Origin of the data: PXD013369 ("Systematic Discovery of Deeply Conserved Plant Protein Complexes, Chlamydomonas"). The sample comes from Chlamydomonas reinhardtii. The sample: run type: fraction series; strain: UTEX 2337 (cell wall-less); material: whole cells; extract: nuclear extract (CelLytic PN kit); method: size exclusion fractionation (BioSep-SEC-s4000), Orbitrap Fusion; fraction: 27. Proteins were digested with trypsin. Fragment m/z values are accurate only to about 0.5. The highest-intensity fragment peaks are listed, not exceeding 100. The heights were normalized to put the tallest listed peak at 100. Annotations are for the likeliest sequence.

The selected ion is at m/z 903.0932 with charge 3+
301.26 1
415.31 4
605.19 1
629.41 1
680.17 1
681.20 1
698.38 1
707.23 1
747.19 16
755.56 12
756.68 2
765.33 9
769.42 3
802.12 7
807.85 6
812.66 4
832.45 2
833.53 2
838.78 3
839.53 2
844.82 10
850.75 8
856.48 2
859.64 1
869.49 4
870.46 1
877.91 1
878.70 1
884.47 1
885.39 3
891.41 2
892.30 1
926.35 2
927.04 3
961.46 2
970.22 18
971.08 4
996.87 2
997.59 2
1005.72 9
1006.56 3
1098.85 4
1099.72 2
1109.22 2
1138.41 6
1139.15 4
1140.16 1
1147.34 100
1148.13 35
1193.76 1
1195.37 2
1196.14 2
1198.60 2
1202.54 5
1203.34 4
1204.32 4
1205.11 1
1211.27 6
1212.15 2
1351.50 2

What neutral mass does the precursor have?
First m/z − 1.00728, then × 3: 2706.258 Da.

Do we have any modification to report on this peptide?
Yes. Present: carbamidomethylation on C14.

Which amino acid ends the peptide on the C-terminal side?
K, that is, lysine.

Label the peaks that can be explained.
755.56 -> y14++, 812.66 -> y15++, 869.49 -> y16++, 970.22 -> y18++, 1005.72 -> y19++, 1098.85 -> y20++, 1147.34 -> y21++, 765.33 -> y21+++, 1211.27 -> y22++, 850.75 -> y23+++, 415.31 -> b4, 769.42 -> b7, 844.82 -> y23-H2O+++ or y23-NH3+++

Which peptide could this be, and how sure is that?
SAQQPWASNNNPGC(+57.02)THTQVTVQPGK
Posterior probability: 0.99

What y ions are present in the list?
y14, y15, y16, y18, y19, y20, y21, y22 and y23.

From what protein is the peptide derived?
Laccase (CHLRE_01g031500v5, A0A2K3E6T3), residues 285 to 309.